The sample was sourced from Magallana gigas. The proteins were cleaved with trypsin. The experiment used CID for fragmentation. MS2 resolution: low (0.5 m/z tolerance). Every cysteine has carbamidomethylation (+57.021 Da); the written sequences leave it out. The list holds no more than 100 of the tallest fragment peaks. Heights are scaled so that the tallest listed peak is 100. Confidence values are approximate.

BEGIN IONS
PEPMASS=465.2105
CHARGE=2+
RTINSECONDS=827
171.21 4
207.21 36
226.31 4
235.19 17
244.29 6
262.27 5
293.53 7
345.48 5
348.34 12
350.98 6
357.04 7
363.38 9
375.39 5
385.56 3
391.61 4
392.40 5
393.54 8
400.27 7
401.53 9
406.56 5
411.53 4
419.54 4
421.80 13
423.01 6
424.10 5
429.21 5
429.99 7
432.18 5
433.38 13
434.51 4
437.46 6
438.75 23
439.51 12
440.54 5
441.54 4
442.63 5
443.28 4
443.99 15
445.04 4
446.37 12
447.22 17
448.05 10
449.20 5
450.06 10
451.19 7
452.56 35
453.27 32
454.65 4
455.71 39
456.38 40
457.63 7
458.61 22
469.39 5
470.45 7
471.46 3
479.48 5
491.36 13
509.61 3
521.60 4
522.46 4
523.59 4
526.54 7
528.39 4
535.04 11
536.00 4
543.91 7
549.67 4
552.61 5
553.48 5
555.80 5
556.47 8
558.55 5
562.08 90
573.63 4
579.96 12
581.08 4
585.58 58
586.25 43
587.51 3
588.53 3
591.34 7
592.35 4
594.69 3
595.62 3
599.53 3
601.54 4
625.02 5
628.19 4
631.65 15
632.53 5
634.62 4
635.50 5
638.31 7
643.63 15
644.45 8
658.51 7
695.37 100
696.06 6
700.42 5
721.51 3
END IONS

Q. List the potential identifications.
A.
* SFGM[+15.9949]QTSR (98%)

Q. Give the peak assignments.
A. y2 (262.27); y3 (363.38); y4 (491.36); y5 (638.31); y6 (695.37); y6++ (348.34); y7++ (421.80); b2 (235.19); a2 (207.21); precursor-H2O++ (456.38)

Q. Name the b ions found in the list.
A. b2.

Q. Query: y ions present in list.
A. y2, y3, y4, y5, y6 and y7.